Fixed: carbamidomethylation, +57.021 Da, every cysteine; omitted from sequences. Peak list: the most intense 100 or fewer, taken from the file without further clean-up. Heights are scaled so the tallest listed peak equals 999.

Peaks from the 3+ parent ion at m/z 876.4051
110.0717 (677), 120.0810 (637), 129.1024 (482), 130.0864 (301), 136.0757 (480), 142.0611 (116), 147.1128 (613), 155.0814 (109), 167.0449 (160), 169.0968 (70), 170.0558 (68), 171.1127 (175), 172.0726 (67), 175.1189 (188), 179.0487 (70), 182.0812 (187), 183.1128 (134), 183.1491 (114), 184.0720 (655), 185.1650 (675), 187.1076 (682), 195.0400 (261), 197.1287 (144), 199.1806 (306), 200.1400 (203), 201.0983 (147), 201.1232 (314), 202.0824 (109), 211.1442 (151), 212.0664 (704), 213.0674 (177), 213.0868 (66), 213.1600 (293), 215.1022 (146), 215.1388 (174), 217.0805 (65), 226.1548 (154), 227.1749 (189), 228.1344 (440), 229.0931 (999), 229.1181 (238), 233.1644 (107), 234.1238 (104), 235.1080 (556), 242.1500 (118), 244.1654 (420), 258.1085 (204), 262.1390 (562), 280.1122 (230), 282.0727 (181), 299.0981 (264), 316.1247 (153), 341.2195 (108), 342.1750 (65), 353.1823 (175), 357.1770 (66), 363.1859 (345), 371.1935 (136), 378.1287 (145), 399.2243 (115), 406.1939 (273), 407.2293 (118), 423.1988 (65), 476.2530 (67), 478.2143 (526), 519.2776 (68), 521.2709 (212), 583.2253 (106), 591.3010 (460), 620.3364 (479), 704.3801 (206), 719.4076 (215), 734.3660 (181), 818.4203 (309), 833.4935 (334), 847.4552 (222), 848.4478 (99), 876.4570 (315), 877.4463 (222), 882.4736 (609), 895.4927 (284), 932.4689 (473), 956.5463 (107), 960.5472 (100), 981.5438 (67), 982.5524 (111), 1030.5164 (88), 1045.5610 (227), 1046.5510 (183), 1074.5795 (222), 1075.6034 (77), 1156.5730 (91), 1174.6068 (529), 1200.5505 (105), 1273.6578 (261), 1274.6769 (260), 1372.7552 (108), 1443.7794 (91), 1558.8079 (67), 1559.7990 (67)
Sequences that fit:
  NNSGNDGAAMHDAVVELNNLLDTDK (firm, 99%)
Chemical formula: C106H171N33O43S | Intensity explained: 38% | Bond coverage: 17 of 24 | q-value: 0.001 | Residues whose order the peaks leave open: G4-M10
Ions assigned: 110.0717 = imm H; 129.1024 = y1-H2O; 130.0864 = y1-NH3; 147.1128 = y1; 201.0983 = a2; 212.0664 = b2-NH3; 213.0674 = b2-NH3 M+1; 229.0931 = b2; 262.1390 = y2; 299.0981 = b3-NH3; 316.1247 = b3; 341.2195 = internal-NLL; 342.1750 = internal-LNN; 357.1770 = internal-ELN; 363.1859 = y3; 399.2243 = internal-AVVE; 423.1988 = internal-HDAV; 478.2143 = y4; 591.3010 = y5; 704.3801 = y6; 818.4203 = y7; 848.4478 = y15²⁺; 932.4689 = y8; 1045.5610 = y9; 1156.5730 = y10-H2O; 1174.6068 = y10; 1273.6578 = y11; 1372.7552 = y12; 1443.7794 = y13; 1558.8079 = y14; 1559.7990 = y14 M+1

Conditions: The study's record names Spodoptera frugiperda and Trichoplusia ni. Conditions of this sample: strain: Sf21; material: cells; extract: tryptic peptides, high pH reversed-phase prefractionated; method: MaxQuant Andromeda peak list, HCD FTMS. The peptides result from digestion with trypsin. Note that fragments of known charge are reported as if singly charged.